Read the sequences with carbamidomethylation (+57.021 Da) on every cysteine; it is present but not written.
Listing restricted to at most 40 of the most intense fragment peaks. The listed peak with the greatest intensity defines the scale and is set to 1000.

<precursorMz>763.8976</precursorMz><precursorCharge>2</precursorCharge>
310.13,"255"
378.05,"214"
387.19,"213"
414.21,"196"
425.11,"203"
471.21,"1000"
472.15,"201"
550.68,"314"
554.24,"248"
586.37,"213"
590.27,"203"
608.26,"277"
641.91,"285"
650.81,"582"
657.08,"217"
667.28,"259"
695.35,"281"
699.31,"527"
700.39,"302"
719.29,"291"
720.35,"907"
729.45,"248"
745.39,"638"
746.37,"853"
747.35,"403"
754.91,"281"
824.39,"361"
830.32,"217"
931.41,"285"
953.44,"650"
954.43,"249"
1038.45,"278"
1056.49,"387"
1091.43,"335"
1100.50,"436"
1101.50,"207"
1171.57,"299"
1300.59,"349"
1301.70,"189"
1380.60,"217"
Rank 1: IIEAFEESHPNIK 0.99
Calculated mass: 1525.7777 Da
Mass error: +2.0 ppm
Bond coverage: 9 of 12
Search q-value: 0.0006
Protein match: Multiple sugar transport system substrate-binding protein (HNR31_001587, A0A7V9Z6D5)
Taxon: Thermaerobacillus caldiproteolyticus
Observed mass: 1525.781 Da
Matched peaks: 471.21 y4 | 608.26 y5 | 695.35 y6 | 824.39 y7 | 953.44 y8 | 1100.50 y9 | 550.68 y9^2 | 1171.57 y10 | 586.37 y10^2 | 1300.59 y11 | 650.81 y11^2 | 1056.49 b9 | 1380.60 b12 | 590.27 y5-18 | 641.91 y11-18^2 | 1038.45 b9-18 | 754.91 precursor-18^2 | 472.15 y4 M+1 | 954.43 y8 M+1 | 1101.50 y9 M+1 | 1301.70 y11 M+1

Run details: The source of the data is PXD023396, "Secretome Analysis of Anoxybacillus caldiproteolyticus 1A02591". The sample material stems from Thermaerobacillus caldiproteolyticus. Conditions of this sample: strain: 1A02591; material: culture supernatant (secretome); medium: casein medium (0.3% casein, 0.2% yeast extract, artificial seawater, pH 7.5); time: 12 h growth at 55°C; extract: TCA/acetone precipitated proteins, trypsin digest; genome: JAEILW000000000. enzyme=trypsin. Instrument and fragmentation method: LTQ Orbitrap Elite, CID. Fragment masses are of low resolution, good to about 0.5 m/z.